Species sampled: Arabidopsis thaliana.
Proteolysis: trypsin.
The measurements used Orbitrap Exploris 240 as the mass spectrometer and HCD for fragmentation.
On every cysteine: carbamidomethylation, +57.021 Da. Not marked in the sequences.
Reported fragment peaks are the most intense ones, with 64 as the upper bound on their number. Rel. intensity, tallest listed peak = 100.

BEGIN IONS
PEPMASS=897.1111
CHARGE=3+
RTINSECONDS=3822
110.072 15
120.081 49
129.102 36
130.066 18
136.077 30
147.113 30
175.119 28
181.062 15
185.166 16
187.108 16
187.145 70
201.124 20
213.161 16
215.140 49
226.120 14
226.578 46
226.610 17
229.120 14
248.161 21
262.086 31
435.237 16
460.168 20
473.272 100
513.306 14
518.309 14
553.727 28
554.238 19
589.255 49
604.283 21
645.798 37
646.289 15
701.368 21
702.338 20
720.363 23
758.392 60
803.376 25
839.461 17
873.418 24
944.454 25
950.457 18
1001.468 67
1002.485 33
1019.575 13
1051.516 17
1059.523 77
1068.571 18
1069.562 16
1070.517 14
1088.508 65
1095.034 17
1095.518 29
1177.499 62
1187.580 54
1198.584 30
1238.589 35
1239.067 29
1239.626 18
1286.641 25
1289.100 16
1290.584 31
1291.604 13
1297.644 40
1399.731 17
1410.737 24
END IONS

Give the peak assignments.
- 147.113: y1 +K
- 248.161: y2 +T
- 473.272: y4 +PQ
- 701.368: y6 +PM
- 758.392: y7 +G
- 873.418: y8 +D
- 944.454: y9 +A
- 1001.468: y10 +G
- 1088.508: y11 +S
- 1187.580: y12 +V
- 1286.641: y13 +V
- 1399.731: y14 +L
- 262.086: b2 +NM[+15.9949]
- 604.283: b6
- 803.376: b8 +AQ
- 1177.499: b12
- 1290.584: b13 +I
- 129.102: y1-H2O
- 1070.517: y22-NH3^2

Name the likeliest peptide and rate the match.
NM[+15.9949]ITGAAQMDGAILVVSGADGPMPQTK (prob. 99%)
Probably mixed in: ITGDDAPGETWHIVFTTEGEVPYR [z=3] - y1 175.119, b2 215.140, y3 435.237, y8 950.457, y9 1051.516, y10 1198.584, y11 1297.644, y12 1410.737